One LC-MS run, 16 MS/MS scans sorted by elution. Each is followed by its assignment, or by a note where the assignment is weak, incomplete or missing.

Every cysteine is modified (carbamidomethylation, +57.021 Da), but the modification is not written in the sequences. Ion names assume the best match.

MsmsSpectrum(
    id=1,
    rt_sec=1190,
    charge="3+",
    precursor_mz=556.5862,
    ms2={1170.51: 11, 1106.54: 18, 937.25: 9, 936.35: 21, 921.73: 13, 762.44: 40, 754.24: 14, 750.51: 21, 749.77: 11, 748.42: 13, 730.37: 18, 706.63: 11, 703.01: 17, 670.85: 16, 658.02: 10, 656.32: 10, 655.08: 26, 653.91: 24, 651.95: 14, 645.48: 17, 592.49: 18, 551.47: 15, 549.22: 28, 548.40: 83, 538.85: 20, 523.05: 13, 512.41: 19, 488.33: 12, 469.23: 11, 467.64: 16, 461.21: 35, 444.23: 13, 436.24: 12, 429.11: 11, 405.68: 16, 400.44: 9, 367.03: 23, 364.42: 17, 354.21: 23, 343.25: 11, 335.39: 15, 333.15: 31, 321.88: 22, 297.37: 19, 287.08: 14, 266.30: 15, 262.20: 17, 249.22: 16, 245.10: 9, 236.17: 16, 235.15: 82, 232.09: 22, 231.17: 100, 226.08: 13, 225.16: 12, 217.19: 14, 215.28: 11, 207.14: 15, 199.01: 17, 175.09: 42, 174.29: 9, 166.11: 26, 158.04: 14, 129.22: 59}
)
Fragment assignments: y1 175.09, y2 262.20, y7 762.44, y10^2 548.40, y1-NH3 158.04, y2-NH3 245.10, y3-H2O 343.25, y4-H2O 444.23, b3-H2O 354.21, b4-NH3 469.23, b12-H2O^2 645.48
Possible peptides:
1. WANNSMTTNGETVSR | 0.90
Mods: none | Formula: C67H106N22O26S | Precursor error: -0.1 ppm | Cleavages seen: 4 of 14 | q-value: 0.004

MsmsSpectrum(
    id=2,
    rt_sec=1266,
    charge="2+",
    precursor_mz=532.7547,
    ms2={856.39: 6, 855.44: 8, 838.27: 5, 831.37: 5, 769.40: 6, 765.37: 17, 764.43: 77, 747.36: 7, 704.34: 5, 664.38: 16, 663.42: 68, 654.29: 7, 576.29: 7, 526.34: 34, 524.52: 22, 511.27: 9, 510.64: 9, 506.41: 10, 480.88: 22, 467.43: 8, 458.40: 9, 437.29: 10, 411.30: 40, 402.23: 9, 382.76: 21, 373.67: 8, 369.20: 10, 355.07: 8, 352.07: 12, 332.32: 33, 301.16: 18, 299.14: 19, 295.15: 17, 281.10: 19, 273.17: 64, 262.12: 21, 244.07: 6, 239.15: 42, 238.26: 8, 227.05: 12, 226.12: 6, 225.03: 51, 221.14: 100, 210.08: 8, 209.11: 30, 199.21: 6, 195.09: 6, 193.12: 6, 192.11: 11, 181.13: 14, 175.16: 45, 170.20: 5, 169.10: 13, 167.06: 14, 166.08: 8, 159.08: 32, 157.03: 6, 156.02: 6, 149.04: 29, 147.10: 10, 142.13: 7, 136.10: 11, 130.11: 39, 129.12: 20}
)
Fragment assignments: y1 175.16, y3 411.30, y4 526.34, y5 663.42, y5^2 332.32, y6 764.43, y6^2 382.76, b2 301.16, b3 402.23, b5 654.29, y2-NH3 295.15, y6-NH3 747.36, a2 273.17, a4 511.27, immonium W 159.08, y5 iso1 664.38, y6 iso1 765.37
Possible peptides:
1. NWTHDVHR | 0.99
Mods: none | Formula: C46H65N17O13 | Precursor error: +0.1 ppm | Cleavages seen: 5 of 7 | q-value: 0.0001

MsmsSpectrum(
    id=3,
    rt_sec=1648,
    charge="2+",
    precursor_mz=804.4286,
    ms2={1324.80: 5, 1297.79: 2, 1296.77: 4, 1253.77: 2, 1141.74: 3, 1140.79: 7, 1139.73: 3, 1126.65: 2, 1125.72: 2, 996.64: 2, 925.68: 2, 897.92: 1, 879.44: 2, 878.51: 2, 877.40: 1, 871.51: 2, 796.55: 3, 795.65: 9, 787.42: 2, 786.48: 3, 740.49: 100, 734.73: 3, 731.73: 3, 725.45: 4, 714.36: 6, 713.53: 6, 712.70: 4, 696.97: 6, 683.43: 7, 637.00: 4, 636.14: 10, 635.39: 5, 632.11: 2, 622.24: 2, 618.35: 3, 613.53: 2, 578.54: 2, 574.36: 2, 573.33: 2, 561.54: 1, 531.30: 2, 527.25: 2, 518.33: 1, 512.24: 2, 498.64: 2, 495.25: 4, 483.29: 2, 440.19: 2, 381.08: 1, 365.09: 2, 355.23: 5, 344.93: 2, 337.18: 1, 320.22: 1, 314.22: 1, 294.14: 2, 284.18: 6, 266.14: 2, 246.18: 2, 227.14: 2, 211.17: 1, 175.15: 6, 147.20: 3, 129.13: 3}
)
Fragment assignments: y1 147.20, y2 284.18, y3 355.23, y4 483.29, y6 683.43, b9 996.64, b10 1125.72, b11 1253.77, b12 1324.80, y2-H2O 266.14, b4-NH3 495.25, a12 1296.77, parent-H2O^2 795.65, b10 iso1 1126.65
Possible peptides:
1. RILEGENLAEQAHK | 0.99
Mods: none | Formula: C68H114N22O23 | Precursor error: -0.0 ppm | Cleavages seen: 6 of 13 | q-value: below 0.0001

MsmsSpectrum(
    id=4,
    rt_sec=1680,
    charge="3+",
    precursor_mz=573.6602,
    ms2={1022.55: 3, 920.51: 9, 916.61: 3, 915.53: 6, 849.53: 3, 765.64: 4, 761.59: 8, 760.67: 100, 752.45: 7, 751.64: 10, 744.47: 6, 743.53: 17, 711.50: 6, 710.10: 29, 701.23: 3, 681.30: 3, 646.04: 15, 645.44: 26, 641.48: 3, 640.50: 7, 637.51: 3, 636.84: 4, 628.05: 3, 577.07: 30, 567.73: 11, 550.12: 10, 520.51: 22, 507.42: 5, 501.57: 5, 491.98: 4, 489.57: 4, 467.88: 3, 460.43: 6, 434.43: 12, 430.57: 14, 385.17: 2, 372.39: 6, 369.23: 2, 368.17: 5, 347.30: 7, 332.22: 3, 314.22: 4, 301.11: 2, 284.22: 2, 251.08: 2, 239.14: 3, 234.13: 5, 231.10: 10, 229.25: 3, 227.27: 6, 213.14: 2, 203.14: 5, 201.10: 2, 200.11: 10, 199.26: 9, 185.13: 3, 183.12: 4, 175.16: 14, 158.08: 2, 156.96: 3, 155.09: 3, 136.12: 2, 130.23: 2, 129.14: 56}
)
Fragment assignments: y1 175.16, y6 640.50, y7 711.50, y8^2 434.43, y10^2 520.51, y11^2 577.07, y13^2 710.10, y14^2 760.67, b2 200.11, y2-NH3 229.25, y14-H2O^2 751.64, b12^2 or y12^2 645.44, y6 iso1 641.48
Possible peptides:
1. AKTEHLGDRAPIALAR | 0.99
Mods: none | Formula: C74H127N25O22 | Precursor error: +0.0 ppm | Cleavages seen: 8 of 15 | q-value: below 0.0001

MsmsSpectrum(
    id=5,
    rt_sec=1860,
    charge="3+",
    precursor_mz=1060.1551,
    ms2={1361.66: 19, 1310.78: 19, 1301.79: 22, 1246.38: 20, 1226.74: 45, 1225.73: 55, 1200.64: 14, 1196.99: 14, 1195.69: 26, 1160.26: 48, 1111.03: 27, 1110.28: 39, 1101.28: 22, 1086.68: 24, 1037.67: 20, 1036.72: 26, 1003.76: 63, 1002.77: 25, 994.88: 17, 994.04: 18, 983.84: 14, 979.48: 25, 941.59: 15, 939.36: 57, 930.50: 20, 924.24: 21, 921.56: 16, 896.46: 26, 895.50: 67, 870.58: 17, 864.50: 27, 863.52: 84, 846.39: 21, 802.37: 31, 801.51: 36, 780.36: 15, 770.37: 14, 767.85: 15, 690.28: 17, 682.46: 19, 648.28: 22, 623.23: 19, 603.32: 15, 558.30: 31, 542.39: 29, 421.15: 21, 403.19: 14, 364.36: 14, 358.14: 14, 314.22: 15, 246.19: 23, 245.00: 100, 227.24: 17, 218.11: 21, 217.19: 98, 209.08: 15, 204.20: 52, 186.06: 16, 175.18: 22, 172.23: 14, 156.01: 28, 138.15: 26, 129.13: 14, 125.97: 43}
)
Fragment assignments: y1 156.01, y3 364.36, y4 421.15, y5 558.30, y20^2 1110.28, b2 245.00, b3 358.14, y2-H2O 209.08, y4-H2O 403.19, y18-H2O^2 994.04, a2 217.19, y10^2 or b5-H2O 542.39, y17^2 or b26^3 939.36
Possible peptides:
1. MILTTETAVVDKPADEDEHGHGHHHGHAH | 0.90
Mods: none | Formula: C134H200N44O45S | Precursor error: -0.0 ppm | Cleavages seen: 7 of 28 | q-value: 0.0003

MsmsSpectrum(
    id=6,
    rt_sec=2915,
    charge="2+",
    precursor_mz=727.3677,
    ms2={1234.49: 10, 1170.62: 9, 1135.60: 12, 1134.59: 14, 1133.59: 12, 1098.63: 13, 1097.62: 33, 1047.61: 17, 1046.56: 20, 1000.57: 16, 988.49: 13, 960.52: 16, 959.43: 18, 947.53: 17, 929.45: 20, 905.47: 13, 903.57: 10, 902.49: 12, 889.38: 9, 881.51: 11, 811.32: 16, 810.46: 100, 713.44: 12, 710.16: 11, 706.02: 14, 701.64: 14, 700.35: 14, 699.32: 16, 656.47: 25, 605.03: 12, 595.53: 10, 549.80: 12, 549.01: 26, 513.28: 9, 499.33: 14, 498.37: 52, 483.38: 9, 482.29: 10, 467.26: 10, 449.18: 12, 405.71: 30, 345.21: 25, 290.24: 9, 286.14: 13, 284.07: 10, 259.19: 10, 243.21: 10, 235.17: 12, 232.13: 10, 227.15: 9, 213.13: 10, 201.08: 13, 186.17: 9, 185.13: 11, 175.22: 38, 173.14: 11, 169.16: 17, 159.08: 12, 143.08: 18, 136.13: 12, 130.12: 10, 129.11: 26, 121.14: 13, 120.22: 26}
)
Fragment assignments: y1 175.22, y4 498.37, y8 929.45, y9 1000.57, y10 1097.62, y12^2 656.47, b2 143.08, y4 iso1 499.33, y10 iso1 1098.63
Possible peptides:
1. AAVDPANDSDPLIR | 0.99
Mods: none | Formula: C61H100N18O23 | Precursor error: -0.0 ppm | Cleavages seen: 6 of 13 | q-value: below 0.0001

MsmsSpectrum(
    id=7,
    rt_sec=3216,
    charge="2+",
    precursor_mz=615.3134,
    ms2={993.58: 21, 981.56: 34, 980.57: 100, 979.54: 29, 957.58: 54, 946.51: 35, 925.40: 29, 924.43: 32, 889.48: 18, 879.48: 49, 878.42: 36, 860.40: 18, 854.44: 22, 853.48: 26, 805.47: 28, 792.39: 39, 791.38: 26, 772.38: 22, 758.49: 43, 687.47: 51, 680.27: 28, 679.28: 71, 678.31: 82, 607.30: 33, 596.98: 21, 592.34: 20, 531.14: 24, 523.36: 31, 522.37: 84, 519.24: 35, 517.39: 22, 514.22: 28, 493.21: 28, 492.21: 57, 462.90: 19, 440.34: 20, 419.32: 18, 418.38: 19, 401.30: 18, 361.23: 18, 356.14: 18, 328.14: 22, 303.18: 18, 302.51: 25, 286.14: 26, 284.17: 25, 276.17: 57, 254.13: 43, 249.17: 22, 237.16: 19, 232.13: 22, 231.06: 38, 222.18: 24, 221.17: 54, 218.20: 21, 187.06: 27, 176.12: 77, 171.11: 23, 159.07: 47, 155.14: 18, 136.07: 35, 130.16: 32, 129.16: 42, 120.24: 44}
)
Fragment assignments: y2 218.20, y4 418.38, y5 531.14, y7 687.47, y8 758.49, y9 889.48, y10 946.51, y11^2 522.37, b2 187.06, b3 284.17, y1-H2O 129.16, y4-NH3 401.30, a2 159.07
Possible peptides:
1. ADPGMAGVLAEAK | 0.99
Mods: none | Formula: C52H88N14O18S | Precursor error: +0.1 ppm | Cleavages seen: 8 of 12 | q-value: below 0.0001

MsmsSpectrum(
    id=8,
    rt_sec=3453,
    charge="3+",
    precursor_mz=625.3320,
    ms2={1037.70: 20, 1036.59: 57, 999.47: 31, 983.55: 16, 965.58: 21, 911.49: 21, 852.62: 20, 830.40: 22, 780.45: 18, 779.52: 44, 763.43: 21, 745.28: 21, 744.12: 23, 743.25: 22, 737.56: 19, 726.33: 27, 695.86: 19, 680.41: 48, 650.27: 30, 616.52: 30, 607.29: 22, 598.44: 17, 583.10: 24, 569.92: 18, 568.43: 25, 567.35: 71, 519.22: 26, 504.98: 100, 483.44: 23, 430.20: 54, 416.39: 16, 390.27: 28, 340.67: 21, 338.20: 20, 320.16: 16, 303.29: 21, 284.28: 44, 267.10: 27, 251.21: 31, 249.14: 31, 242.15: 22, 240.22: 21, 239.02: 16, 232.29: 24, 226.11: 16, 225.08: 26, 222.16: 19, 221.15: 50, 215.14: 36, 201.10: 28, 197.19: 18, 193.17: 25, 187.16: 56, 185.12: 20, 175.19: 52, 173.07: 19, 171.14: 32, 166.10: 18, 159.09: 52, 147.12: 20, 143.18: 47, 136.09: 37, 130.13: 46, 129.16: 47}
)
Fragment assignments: y1 175.19, y3 430.20, y4 567.35, y15^2 852.62, b2 171.14, b3 284.28, b9 965.58, b9^2 483.44, b10 1036.59, a2 143.18, y4 iso1 568.43, b10 iso1 1037.70
Possible peptides:
1. AVLTGPCEHALGTHRVR | 0.70
2. MASPQTLTVTTINVNGAR | 0.10
Different peptides fit this precursor.

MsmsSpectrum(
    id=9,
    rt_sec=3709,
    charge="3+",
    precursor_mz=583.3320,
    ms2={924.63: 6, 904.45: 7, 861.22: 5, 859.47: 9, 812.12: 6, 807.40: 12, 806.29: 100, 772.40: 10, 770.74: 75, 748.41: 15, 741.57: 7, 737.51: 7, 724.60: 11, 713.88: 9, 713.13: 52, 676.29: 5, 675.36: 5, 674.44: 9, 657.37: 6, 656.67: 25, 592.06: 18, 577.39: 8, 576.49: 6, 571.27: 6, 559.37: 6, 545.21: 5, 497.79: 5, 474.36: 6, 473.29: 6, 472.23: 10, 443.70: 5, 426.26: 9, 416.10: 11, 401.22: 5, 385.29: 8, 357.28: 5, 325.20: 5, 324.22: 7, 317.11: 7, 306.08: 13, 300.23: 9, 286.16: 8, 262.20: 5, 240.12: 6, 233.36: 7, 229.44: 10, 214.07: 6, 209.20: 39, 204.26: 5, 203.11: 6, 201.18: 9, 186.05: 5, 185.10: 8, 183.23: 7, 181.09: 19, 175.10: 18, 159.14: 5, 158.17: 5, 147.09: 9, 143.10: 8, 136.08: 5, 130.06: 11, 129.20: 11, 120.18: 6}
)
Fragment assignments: y1 175.10, y2 262.20, y4 472.23, y6 741.57, y11^2 592.06, y12^2 656.67, y13^2 713.13, y14^2 770.74, y15^2 806.29, b2 209.20, b3 324.22, b12^3 426.26, y3-H2O 357.28, b3-H2O 306.08, b7-H2O 676.29, a2 181.09
Possible peptides:
1. HADLEGALTVIRPLSR | 0.99
Mods: none | Formula: C76H130N24O23 | Precursor error: +0.1 ppm | Cleavages seen: 9 of 15 | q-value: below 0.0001

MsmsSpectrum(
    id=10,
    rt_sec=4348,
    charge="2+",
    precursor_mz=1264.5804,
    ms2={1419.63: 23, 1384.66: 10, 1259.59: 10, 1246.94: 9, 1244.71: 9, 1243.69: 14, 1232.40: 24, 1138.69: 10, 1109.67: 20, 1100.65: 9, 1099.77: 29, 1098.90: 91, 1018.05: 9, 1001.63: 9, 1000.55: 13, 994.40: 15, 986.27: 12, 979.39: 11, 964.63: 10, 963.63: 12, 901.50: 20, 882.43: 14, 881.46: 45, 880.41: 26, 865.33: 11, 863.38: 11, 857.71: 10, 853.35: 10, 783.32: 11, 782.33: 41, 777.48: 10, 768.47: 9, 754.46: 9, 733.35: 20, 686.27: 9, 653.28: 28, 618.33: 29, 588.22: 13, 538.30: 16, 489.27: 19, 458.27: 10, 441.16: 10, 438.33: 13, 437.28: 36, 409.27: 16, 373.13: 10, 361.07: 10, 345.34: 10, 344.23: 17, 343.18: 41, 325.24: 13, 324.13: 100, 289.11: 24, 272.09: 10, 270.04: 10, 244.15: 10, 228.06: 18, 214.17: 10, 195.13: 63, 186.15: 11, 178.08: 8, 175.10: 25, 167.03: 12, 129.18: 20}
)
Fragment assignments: y1 175.10, y2 289.11, y4 489.27, y5 618.33, y6 733.35, y7 880.41, y8 979.39, y13 1419.63, b2 195.13, b3 324.13, b4 437.28, b5 538.30, b6 653.28, b7 782.33, b8 881.46, b9 994.40, b10 1109.67, a2 167.03, a4 409.27, a7 754.46, a8 853.35, b8-H2O or y7-NH3 863.38, b4 iso1 438.33, b7 iso1 783.32, b8 iso1 882.43
Possible peptides:
1. GHEITDEVIDGPQSAVFDEAENR | 0.99
Mods: none | Formula: C106H162N30O42 | Precursor error: -0.0 ppm | Cleavages seen: 16 of 22 | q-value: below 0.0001

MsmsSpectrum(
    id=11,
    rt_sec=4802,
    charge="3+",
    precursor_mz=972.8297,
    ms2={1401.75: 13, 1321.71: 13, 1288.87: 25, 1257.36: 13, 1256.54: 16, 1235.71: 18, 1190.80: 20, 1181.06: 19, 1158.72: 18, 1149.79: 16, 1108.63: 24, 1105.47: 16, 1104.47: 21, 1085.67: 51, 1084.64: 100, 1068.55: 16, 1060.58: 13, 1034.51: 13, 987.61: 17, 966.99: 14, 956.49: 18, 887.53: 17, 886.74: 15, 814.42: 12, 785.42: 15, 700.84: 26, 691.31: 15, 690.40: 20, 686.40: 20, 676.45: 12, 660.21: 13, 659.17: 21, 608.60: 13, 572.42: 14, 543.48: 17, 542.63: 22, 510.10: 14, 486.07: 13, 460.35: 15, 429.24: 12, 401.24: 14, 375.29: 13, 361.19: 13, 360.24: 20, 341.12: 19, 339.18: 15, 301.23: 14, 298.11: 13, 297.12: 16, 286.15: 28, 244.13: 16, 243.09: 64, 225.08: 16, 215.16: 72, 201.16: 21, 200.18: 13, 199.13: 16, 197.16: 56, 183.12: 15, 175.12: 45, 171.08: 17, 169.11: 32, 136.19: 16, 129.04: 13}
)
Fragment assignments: y1 175.12, y5 572.42, y6 686.40, y7 785.42, y9 987.61, y10 1084.64, y20^2 1108.63, b2 243.09, b2-H2O 225.08, b17-H2O^2 956.49, a2 215.16, parent-H2O^3 966.99, immonium Y 136.19, y10 iso1 1085.67
Possible peptides:
1. ELVPVYPTCHYVM(ox)GGIPTTVNGQVLR | 0.90
Mods: oxidation on M13 | Formula: C130H206N34O38S2 | Precursor error: -0.0 ppm | Cleavages seen: 8 of 25 | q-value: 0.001

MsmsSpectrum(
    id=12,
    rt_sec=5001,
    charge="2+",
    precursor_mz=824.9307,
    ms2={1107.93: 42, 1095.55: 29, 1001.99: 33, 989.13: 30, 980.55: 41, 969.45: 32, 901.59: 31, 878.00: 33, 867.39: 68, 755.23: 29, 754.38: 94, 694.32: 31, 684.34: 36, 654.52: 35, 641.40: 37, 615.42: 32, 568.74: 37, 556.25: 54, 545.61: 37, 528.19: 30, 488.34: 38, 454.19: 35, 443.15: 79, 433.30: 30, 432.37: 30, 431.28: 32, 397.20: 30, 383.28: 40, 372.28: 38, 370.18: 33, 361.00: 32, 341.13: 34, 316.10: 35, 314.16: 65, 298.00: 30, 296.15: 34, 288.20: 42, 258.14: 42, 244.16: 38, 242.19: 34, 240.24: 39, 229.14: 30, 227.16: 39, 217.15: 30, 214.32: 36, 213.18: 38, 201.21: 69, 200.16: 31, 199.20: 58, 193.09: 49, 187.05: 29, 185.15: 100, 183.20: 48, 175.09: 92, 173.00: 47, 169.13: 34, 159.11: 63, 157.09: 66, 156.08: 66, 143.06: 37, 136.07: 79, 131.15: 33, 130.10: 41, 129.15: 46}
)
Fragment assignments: y1 156.08, y3 341.13, y4 454.19, y7 754.38, y8 867.39, y9 980.55, b2 227.16, a2 199.20, a3 296.15, y7 iso1 755.23
Possible peptides:
1. LIPSEEILANDLGQH | 0.90
Mods: none | Formula: C72H117N19O25 | Precursor error: +0.0 ppm | Cleavages seen: 7 of 14 | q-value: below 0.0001

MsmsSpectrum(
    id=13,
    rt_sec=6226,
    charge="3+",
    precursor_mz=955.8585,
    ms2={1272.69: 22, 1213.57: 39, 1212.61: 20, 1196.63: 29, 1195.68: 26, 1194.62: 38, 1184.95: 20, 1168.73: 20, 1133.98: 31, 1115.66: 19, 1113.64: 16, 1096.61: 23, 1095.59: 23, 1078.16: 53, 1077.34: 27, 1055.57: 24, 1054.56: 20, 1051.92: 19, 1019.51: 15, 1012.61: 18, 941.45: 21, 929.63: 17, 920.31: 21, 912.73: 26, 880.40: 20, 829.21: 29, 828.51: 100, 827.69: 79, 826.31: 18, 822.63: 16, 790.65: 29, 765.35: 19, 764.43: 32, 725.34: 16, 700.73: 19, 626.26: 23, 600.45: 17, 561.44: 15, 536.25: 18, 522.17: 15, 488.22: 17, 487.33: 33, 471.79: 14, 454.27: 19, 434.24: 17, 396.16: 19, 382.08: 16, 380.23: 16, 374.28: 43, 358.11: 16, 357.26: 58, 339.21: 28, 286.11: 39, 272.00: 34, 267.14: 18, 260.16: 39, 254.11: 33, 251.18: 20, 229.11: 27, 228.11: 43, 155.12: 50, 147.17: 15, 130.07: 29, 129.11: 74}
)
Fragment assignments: y1 147.17, y2 260.16, y3 374.28, y4 487.33, y5 600.45, y7 828.51, y8 929.63, y11 1272.69, y15^2 827.69, y19^2 1051.92, y21^2 1184.95, b3 286.11, b7 764.43, b9 1012.61, b10 1113.64, b11 1212.61, b19^2 1019.51, b20^2 1077.34, b21^2 1133.98, y1-H2O 129.11, b10-H2O 1095.59, b11-H2O 1194.62, b7 iso1 765.35, b11-H2O iso1 1195.68
Possible peptides:
1. IDGVLHEFTTVPGVKEDVTDIILNLK | 0.99
Mods: none | Formula: C130H213N31O41 | Precursor error: +0.1 ppm | Cleavages seen: 15 of 25 | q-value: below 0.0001

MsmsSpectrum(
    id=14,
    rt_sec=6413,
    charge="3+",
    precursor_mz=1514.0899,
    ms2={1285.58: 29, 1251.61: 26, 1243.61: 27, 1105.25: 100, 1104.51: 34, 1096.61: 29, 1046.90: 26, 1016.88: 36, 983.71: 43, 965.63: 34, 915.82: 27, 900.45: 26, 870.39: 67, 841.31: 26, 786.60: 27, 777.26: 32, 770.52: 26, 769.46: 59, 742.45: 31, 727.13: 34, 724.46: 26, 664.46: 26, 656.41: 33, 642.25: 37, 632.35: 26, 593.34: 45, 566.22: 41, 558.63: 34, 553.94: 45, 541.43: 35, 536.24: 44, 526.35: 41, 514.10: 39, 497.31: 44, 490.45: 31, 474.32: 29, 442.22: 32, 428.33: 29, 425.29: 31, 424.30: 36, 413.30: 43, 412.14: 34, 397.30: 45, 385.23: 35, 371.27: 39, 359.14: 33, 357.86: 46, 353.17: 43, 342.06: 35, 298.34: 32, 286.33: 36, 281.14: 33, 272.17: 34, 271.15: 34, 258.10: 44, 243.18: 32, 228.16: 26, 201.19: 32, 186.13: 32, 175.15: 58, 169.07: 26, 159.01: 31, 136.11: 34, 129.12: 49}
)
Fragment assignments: y1 175.15, y4 536.24, y5 593.34, b2 186.13, b4 428.33, b6 656.41, b7 769.46, b7^2 385.23, b8 870.39, b9 983.71, b2-NH3 169.07, a3 271.15, y22-NH3^2 or y22-H2O^2 1285.58, immonium Y 136.11, immonium W 159.01, b7 iso1 770.52
Possible peptides:
1. GKLEDLLTIPLADSSLTWSPEEIHEEVDNNCQSILGYVVR | 0.90
Mods: only the fixed ones | Formula: C199H315N51O68S | Precursor error: -0.0 ppm | Cleavages seen: 9 of 39 | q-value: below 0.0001

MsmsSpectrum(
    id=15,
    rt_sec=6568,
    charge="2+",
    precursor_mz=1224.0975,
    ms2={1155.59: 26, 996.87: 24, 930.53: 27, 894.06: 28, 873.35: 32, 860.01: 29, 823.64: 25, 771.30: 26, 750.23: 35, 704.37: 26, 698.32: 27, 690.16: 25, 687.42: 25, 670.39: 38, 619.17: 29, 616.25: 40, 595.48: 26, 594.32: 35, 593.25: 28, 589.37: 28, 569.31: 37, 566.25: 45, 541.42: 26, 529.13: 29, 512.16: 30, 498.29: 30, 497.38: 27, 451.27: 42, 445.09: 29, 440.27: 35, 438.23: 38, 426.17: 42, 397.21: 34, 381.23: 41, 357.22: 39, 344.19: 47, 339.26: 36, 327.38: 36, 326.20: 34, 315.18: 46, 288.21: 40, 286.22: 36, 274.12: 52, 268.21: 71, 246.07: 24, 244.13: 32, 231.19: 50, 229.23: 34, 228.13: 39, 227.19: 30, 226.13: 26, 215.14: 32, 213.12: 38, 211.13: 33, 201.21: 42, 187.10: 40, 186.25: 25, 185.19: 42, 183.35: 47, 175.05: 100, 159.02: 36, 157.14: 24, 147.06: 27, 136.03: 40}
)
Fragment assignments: y1 175.05, y2 288.21, y3 451.27, y4 566.25, y13^2 823.64, b3 286.22, b4 357.22, y1-H2O 157.14, b3-H2O 268.21, b4-H2O 339.26, b8-NH3 698.32, immonium Y 136.03, immonium W 159.02
Possible peptides:
1. ATLAATGESWSAFEQFALDYLR | 0.90
Mods: none | Formula: C112H163N27O35 | Precursor error: -0.0 ppm | Cleavages seen: 7 of 21 | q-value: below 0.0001

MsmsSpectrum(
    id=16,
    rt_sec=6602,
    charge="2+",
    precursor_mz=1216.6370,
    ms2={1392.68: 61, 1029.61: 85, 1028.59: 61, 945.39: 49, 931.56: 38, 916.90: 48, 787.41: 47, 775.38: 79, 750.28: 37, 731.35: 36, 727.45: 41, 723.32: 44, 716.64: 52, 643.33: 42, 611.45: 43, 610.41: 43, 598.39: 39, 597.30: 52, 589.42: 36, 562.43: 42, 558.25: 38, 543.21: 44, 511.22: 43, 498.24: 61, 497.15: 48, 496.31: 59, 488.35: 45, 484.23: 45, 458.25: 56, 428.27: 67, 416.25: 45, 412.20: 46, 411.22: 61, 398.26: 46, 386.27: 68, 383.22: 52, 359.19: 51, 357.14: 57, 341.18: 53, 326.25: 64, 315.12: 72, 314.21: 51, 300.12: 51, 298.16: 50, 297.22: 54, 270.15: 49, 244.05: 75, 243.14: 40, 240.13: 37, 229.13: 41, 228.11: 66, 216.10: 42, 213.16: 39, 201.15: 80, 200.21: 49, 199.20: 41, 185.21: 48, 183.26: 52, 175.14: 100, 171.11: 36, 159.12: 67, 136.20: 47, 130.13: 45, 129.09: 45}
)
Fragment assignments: y1 175.14, y5 589.42, y7 775.38, y9 945.39, y13 1392.68, b2 228.11, b3 357.14, b4 428.27, y2-H2O 270.15, a2 200.21
Possible peptides:
1. LNEALTVVEAGNFEAVGEISTLR | 0.90
Mods: none | Formula: C106H174N28O37 | Precursor error: -0.0 ppm | Cleavages seen: 8 of 22 | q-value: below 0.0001

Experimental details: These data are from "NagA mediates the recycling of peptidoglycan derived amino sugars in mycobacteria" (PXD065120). Species: Mycolicibacterium smegmatis. Sample conditions: material: whole cells; medium: Middlebrook 7H9; time: mid-exponential phase (OD600 0.8); genotype: wild type. Peptides were generated by digestion with trypsin. Acquired on Orbitrap Fusion. Fragments were measured at unit resolution, so match them within 0.5 m/z.